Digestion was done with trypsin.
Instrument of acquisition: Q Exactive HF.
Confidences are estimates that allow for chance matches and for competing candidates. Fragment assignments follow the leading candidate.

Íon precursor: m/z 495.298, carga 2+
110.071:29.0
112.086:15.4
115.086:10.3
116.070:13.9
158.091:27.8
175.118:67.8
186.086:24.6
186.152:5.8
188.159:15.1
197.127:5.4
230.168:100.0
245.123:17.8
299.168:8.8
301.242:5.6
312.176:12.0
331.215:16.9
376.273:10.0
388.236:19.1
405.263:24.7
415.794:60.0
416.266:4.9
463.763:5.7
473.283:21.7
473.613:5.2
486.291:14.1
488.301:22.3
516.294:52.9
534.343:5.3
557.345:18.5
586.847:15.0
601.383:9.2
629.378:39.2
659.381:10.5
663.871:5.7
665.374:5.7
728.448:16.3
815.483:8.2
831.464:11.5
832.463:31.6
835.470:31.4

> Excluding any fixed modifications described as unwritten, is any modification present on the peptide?
Yes. To be listed: a TMT 6/10/11-plex tag on the N-terminus.

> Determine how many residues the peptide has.
The peptide has 7 residues.

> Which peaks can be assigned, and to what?
175.12 y1 +R, 659.38 y6, 331.22 b1 +[TMT6plex]-T, 388.24 b2 +G, 516.29 b3 +Q, 629.38 b4 +L, 728.45 b5 +V, 815.48 b6 +S, 158.09 y1-NH3, 245.12 y2-NH3, 488.30 a3, 601.38 a4, 486.29 precursor-H2O 2+, 299.17 GQL internal, 112.09 imm R-NH3, 230.17 cleaved tag

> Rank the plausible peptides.
#1 [TMT6plex]-TGQLVSR	0.98